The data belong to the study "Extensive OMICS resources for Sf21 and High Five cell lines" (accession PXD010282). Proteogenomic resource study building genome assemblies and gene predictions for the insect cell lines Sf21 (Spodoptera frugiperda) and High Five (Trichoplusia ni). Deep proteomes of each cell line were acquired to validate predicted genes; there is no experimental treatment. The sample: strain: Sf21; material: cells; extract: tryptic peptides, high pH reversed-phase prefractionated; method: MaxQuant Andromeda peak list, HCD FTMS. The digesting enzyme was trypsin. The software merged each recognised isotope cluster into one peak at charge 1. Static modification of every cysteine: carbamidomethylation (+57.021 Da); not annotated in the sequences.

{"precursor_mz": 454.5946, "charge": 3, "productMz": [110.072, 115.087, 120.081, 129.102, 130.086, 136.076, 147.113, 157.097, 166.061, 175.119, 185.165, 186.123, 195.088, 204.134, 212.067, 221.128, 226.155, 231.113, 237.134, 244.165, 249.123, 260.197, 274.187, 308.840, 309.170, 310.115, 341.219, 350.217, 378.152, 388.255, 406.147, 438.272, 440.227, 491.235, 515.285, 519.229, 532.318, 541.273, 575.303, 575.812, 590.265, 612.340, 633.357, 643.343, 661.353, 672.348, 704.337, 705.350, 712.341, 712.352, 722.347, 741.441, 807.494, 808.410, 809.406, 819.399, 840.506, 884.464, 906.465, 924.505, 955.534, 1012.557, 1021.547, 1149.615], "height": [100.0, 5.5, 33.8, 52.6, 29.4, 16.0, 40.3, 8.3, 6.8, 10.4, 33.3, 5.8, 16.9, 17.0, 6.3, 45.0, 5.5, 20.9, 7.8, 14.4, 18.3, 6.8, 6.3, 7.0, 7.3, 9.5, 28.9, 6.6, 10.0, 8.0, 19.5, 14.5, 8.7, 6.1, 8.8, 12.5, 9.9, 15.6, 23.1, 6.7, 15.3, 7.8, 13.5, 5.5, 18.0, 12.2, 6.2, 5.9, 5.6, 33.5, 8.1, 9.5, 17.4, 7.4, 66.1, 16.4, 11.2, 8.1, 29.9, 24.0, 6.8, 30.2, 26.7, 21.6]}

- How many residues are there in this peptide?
  Residues: 12.

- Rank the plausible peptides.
  LVHGDVFRPPPK
Match probability: 0.99

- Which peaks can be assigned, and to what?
  110.07: immonium H
120.08: immonium F
129.10: y1-18
130.09: y1-17
147.11: y1
185.17: a2
195.09: int. HG
226.16: y2-18
237.13: int. VH
244.17: y2
310.12: int. HGD
341.22: y3
350.22: b3
438.27: y4
741.44: y6
840.51: y7
924.51: b8
955.53: y8
1012.56: y9
1021.55: b9
1149.62: y10

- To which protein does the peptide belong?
  Transmembrane 9 superfamily member (LOC118273184, A0A2H1WXU4, Spodoptera frugiperda), residues 311 to 322; number of other genes with the same peptide: 1.

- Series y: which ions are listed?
  y1, y2, y3, y4, y6, y7, y8, y9 and y10.

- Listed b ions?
  b3, b8 and b9.